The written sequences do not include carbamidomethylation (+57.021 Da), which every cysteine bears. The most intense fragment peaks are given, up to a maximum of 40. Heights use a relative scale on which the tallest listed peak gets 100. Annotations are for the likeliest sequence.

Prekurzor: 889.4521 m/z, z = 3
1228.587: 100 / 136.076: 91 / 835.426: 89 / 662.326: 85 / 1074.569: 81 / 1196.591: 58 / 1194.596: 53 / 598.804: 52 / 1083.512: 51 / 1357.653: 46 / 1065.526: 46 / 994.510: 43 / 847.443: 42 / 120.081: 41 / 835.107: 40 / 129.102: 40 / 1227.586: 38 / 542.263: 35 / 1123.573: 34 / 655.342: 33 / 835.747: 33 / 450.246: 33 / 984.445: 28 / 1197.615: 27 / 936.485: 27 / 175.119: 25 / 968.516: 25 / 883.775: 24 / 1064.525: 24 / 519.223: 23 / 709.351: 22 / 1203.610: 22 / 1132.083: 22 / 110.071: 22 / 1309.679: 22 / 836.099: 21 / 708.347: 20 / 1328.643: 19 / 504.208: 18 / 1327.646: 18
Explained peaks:
175.119: y1+
450.246: y3+
662.326: y5+
847.443: y7+
994.510: y8+
1194.596: y10+
1357.653: y11+
968.516: y17++
1074.569: y19++
1203.610: y22++
519.223: b5+
984.445: b10+
1083.512: b11+
1196.591: b12+
1309.679: b13+
883.775: prec-NH3+++
120.081: imm(F)
136.076: imm(Y)
Candidates:
* YPGSNPDGPVVILYAEFGKPDFQR, 80%
* PYGSNPDGPVVILYAEFGKPDFQR, 10%
Observed mass: 2665.334 Da

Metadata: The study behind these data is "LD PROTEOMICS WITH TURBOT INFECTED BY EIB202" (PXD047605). Sample: Scophthalmus maximus. Sample details: material: liver lipid droplets; time: 48 hours post-injection; treatment: PBS injection (control). Proteolysis was carried out with trypsin. Measured on Q Exactive HF (HCD).